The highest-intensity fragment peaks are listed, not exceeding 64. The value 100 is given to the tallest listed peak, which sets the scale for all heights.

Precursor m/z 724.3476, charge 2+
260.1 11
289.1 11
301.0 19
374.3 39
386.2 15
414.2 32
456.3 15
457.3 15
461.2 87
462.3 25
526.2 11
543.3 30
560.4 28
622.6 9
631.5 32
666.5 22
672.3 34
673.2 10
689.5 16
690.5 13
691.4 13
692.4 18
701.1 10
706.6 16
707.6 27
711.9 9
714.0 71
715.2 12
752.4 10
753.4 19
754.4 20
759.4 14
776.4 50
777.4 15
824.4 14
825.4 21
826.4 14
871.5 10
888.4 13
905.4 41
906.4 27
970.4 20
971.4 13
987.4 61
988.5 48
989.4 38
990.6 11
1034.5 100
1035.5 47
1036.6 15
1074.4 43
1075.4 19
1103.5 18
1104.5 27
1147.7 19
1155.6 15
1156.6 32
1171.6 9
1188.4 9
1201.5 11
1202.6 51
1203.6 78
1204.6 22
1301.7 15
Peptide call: DANIEESEVSNLK
Confidence: almost certain
Modifications: none | Molecular formula: C59H98N16O26 | Calculated mass: 1446.6838 Da | Mass error: -2.2 ppm
Identified fragments:
y2 260.1
y3 374.3
y4 461.2
y5 560.4
y6 689.5
y7 776.4
y8 905.4
y9 1034.5
y10 1147.7
y11^2 631.5
b3 301.0
b4 414.2
b5 543.3
b6 672.3
b8 888.4
b9 987.4
b10 1074.4
b11 1188.4
b12 1301.7
b5-17 526.2
b9-17 970.4
b11-17 1171.6
a4 386.2
b7 or y7-17 759.4
y4+i 462.3
b6+i 673.2
y7+i 777.4
y8+i 906.4
b9-17+i 971.4
b9+i 988.5
y9+i 1035.5
b10+i 1075.4

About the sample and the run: Organisms in this study: Streptococcus agalactiae FSL S3-026 and Streptococcus dysgalactiae subsp. equisimilis SK1249. Protein cleavage by trypsin. Fragment masses are of low resolution, good to about 0.5 m/z.